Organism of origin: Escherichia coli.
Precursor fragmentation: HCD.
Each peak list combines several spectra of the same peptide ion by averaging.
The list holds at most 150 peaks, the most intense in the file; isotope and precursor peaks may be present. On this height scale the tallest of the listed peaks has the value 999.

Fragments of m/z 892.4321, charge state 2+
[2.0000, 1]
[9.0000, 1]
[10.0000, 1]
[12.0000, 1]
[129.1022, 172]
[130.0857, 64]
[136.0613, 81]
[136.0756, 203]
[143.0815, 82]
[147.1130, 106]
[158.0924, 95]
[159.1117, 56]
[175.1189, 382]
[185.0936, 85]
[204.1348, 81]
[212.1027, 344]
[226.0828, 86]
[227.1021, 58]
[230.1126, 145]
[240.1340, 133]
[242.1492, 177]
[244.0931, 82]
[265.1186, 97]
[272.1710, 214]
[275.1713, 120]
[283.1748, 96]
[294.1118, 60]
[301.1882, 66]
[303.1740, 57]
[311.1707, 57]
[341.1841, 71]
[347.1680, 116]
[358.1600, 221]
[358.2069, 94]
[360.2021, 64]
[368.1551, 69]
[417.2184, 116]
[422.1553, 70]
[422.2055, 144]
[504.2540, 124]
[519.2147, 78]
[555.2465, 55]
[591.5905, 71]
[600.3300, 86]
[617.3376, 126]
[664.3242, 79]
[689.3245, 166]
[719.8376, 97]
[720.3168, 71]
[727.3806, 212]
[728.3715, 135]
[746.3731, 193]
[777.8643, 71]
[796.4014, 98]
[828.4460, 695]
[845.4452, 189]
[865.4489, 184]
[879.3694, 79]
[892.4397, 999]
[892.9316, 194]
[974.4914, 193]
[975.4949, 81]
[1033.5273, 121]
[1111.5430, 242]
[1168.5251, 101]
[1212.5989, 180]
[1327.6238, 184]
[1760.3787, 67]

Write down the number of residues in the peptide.
A total of 17 residues.

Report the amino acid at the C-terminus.
Residue: arginine (R).

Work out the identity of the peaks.
175.1189 (y1), 303.1740 (y2), 360.2021 (y3), 417.2184 (y4), 504.2540 (y5), 617.3376 (y6), 746.3731 (y7), 845.4452 (y8), 974.4914 (y9), 1111.5430 (y10), 1212.5989 (y11), 1327.6238 (y12), 664.3242 (y12(2+)), 777.8643 (y14(2+)), 143.0815 (b2), 230.1126 (b3), 158.0924 (y1-17), 719.8376 (y13-17(2+)), 212.1027 (b3-18), 311.1707 (b4-18), 555.2465 (b6-17), 892.4397 (p(2+)), 244.0931 (int. QD), 358.1600 (int. EVE), 368.1551 (int. THE), 892.9316 (p(2+) isotope), 975.4949 (y9 isotope)

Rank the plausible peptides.
AASVQDTHEVELSGGQR
Confidence in the match: confident

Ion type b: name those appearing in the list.
b2 and b3.

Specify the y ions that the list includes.
y1, y2, y3, y4, y5, y6, y7, y8, y9, y10, y11, y12 and y14.

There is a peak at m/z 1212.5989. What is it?
At m/z 1212.5989 the ion is y11, which denotes the last 11 residues (THEVELSGGQR), charge 1+.